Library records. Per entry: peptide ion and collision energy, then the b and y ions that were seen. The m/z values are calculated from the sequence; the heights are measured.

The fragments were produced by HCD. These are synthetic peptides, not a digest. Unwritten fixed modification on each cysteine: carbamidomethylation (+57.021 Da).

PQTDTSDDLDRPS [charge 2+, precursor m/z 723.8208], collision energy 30
203.10 13 y2
226.12 96 b2
327.17 18 b3
359.20 24 y3
442.19 18 b4
474.23 8 y4
543.24 4 b5
587.31 18 y5
622.77 9 b11(2+)
630.27 1 b6
671.30 2 b12(2+)
675.29 6 y12(2+)
702.34 19 y6
745.30 3 b7
817.37 13 y7
860.33 5 b8
904.40 25 y8
1005.45 30 y9
1088.44 4 b10
1120.48 28 y10
1221.52 100 y11
1244.54 3 b11
1349.58 8 y12

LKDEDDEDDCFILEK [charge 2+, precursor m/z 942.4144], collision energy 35
147.11 63 y1
242.19 42 b2
276.16 62 y2
357.21 40 b3
389.24 100 y3
486.26 12 b4
502.32 41 y4
601.28 21 b5
618.22 2 b10(2+)
649.39 17 y5
716.31 14 b6
809.42 25 y6
845.35 8 b7
885.87 17 y14(2+)
924.45 18 y7
960.38 11 b8
1039.48 14 y8
1075.41 18 b9
1168.52 14 y9
1235.44 22 b10
1283.55 17 y10
1382.51 35 b11
1398.57 16 y11
1495.59 14 b12
1527.62 8 y12
1642.64 26 y13

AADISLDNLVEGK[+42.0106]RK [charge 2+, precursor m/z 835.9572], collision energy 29
143.08 11 b2
147.11 4 y1
258.11 100 b3
303.21 12 y2
371.19 19 b4
458.22 26 b5
473.32 4 y3
493.29 12 y8(2+)
530.34 47 y4
550.81 8 y9(2+)
571.31 6 b6
607.35 17 y10(2+)
650.86 49 y11(2+)
659.38 54 y5
686.34 10 b7
707.41 64 y12(2+)
758.45 48 y6
764.92 35 y13(2+)
800.44 13 y14(2+)
871.54 23 y7
913.46 15 b9
985.58 62 y8
1012.53 3 b10
1100.61 73 y9
1141.57 1 b11
1213.69 38 y10
1300.72 89 y11
1413.81 3 y12
1524.80 1 b14
1528.83 2 y13

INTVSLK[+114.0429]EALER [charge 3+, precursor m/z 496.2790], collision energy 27
175.12 18 y1
228.13 46 b2
304.16 23 y2
329.18 18 b3
417.25 39 y3
428.25 4 b4
430.24 49 y6(2+)
486.78 20 y7(2+)
488.28 63 y4
530.29 58 y8(2+)
579.83 30 y9(2+)
592.34 7 b10(2+)
617.33 100 y5
630.35 50 y10(2+)
687.37 62 y11(2+)
859.46 36 y6
972.55 15 y7
1059.58 65 y8
1158.65 7 y9

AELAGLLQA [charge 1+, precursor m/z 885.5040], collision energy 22
201.09 1 b2
218.11 5 y2
314.17 5 b3
331.20 10 y3
385.21 4 b4
442.23 12 b5
444.28 4 y4
501.30 13 y5
555.31 86 b6
572.34 13 y6
668.40 100 b7
685.42 17 y7
796.46 60 b8

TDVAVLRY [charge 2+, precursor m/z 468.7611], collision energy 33
182.08 5 y1
217.08 53 b2
316.15 13 b3
338.18 5 y2
387.19 4 b4
451.27 20 y3
550.33 42 y4
621.37 100 y5
720.44 59 y6
755.44 1 b7
835.47 15 y7

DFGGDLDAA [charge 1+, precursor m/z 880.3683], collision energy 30
161.09 10 y2
263.10 87 b2
276.12 10 y3
320.12 30 b3
377.15 83 b4
389.20 7 y4
492.17 100 b5
605.26 51 b6
720.28 18 b7
791.32 17 b8

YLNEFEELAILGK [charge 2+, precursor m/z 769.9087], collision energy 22
147.11 7 y1
204.13 43 y2
277.15 53 b2
317.22 53 y3
391.20 26 b3
430.30 19 y4
501.34 24 y5
520.24 28 b4
614.42 12 y6
631.83 36 y11(2+)
667.31 12 b5
688.38 12 y12(2+)
743.47 23 y7
796.35 6 b6
872.51 47 y8
925.39 6 b7
1019.58 79 y9
1038.48 7 b8
1109.52 23 b9
1148.62 28 y10
1222.60 20 b10
1262.66 100 y11
1335.68 8 b11
1375.75 6 y12

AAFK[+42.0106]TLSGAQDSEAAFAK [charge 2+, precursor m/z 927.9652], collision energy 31
143.08 3 b2
147.11 8 y1
218.15 17 y2
290.15 15 b3
365.22 25 y3
436.26 23 y4
445.24 1 b9(2+)
460.26 18 b4
507.29 27 y5
561.30 15 b5
636.34 8 y6
674.39 6 b6
723.37 23 y7
761.42 3 b7
783.39 2 y15(2+)
818.44 1 b8
838.39 16 y8
889.48 1 b9
966.45 17 y9
1037.49 20 y10
1094.51 62 y11
1181.54 100 y12
1294.63 45 y13
1395.68 57 y14
1565.78 5 y15

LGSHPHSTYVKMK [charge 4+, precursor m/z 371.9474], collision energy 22
147.11 3 y1
171.11 2 b2
278.15 3 y2
364.20 17 y9(3+)
395.20 3 b4
406.25 4 y3
409.20 2 b8(2+)
409.88 7 y10(3+)
428.73 5 y7(2+)
438.89 8 y11(3+)
446.89 2 b12(3+)
457.90 100 y12(3+)
497.26 4 y8(2+)
505.32 4 y4
545.79 17 y9(2+)
614.32 2 y10(2+)
668.38 6 y5
769.43 3 y6
856.46 2 y7

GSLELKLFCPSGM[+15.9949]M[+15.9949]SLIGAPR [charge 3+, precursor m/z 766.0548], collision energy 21
175.12 2 y1
258.14 1 b3
272.17 33 y2
343.21 9 y3
387.19 7 b4
400.23 51 y4
430.74 3 y8(2+)
500.27 11 b5
504.25 7 y9(2+)
513.31 28 y5
524.78 7 b9(2+)
532.77 12 y10(2+)
573.30 1 b10(2+)
616.82 4 b11(2+)
624.81 100 y12(2+)
626.40 7 y6
628.37 4 b6
645.33 2 b12(2+)
704.82 58 y13(2+)
713.43 14 y7
718.85 6 b13(2+)
741.45 9 b7
778.36 7 y14(2+)
792.37 7 b14(2+)
834.90 8 y15(2+)
835.88 8 b15(2+)
860.47 11 y8
888.52 34 b8
892.42 10 b16(2+)
898.95 11 y16(2+)
948.97 14 b17(2+)
955.49 11 y17(2+)
977.48 4 b18(2+)
1007.50 3 y9
1013.00 9 b19(2+)
1020.01 8 y18(2+)
1048.55 40 b9
1064.52 8 y10
1076.55 2 y19(2+)
1151.55 3 y11
1232.63 5 b11
1248.61 8 y12
1289.66 2 b12
1436.69 1 b13